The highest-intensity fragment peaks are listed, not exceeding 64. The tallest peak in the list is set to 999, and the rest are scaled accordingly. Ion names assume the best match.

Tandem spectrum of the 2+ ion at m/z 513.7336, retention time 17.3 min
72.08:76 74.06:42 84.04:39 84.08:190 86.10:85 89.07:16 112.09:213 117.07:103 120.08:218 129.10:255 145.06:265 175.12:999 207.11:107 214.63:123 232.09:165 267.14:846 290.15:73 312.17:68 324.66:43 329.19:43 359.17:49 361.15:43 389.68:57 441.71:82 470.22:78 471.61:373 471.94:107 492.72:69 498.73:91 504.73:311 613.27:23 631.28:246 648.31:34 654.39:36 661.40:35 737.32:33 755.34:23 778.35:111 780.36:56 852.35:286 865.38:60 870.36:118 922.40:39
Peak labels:
175.12  y1+
290.15  y2+
267.14  y4++
648.31  y5+
324.66  y5++
441.71  y7++
470.22  y8++
145.06  b2+
232.09  b3+
737.32  b7+
852.35  b8+
631.28  y5-NH3+
778.35  y6-NH3+
389.68  y6-NH3++
865.38  y7-NH3+
922.40  y8-NH3+
361.15  b4-H2O+
117.07  a2+
504.73  parent-H2O++
359.17  int(DSR)
112.09  immonium R-NH3
120.08  immonium F
Candidates, best first:
#1 SGSFDSRDR, high
PTMs: none
Mass error: +0.0 ppm
Cleavages seen: 7 of 8
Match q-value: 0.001
From protein: Zinc finger CCCH domain-containing protein 13 (Zc3h13, E9Q784)

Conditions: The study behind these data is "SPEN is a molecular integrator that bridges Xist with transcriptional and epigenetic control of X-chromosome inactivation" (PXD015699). The analysed material came from Mus musculus. Experimental condition: material: nuclear extract; extract: GFP-trap immunoprecipitate. Protein digestion was performed with trypsin. Acquired on Q Exactive HF-X with HCD.